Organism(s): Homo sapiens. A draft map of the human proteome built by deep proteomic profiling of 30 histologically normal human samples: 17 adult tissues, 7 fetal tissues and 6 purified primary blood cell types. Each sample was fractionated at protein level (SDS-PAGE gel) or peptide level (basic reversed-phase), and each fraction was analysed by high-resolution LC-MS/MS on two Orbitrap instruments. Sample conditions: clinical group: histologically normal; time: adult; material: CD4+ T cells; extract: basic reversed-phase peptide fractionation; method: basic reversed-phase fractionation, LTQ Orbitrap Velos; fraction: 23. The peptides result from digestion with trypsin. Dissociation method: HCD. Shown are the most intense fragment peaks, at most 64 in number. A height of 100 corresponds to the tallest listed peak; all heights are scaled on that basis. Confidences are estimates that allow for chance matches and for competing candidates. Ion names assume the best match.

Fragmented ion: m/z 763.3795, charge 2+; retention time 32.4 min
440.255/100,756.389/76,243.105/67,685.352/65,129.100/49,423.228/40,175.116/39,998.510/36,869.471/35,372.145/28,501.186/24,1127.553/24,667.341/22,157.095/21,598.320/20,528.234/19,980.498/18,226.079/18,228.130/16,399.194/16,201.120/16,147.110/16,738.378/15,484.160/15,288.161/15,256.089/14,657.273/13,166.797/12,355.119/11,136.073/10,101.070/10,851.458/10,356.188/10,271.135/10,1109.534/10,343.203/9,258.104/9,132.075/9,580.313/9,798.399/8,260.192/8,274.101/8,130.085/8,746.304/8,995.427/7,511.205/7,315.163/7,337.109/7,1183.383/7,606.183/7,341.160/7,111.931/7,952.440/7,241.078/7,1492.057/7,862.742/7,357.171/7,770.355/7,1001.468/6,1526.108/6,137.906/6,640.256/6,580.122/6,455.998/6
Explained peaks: [(175.116, "y1 +R"), (343.203, "y3 +PA"), (440.255, "y4 +P"), (598.320, "y6 +GT"), (685.352, "y7 +S"), (756.389, "y8 +A"), (869.471, "y9 +L"), (998.510, "y10 +E"), (1127.553, "y11 +E"), (157.095, "b1 +[+43.0058]-I"), (271.135, "b2 +N"), (399.194, "b3 +Q"), (528.234, "b4 +E"), (657.273, "b5 +E"), (770.355, "b6 +L"), (423.228, "y4-NH3"), (580.313, "y6-H2O"), (667.341, "y7-H2O"), (738.378, "y8-H2O"), (851.458, "y9-H2O"), (980.498, "y10-H2O"), (1109.534, "y11-H2O"), (511.205, "b4-NH3"), (129.100, "a1"), (243.105, "int NQ"), (258.104, "int QE"), (372.145, "int NQE"), (501.186, "int NQEE"), (101.070, "Q immonium")]
Top hit: [+43.0058]-INQEELASGTPPAR
Confidence: 90%
Other contenders: -
Modified residues: carbamylation on the N-terminus
Monoisotopic mass: 1524.7532 Da
Error: -5.8 ppm
From protein: FYN-binding protein 1 (FYB1, O15117)
Residues: 299-312
Protein's organism: Homo sapiens
Measured neutral mass: 1524.744 Da
Residues the ladder does not order: G9-T10, P12-A13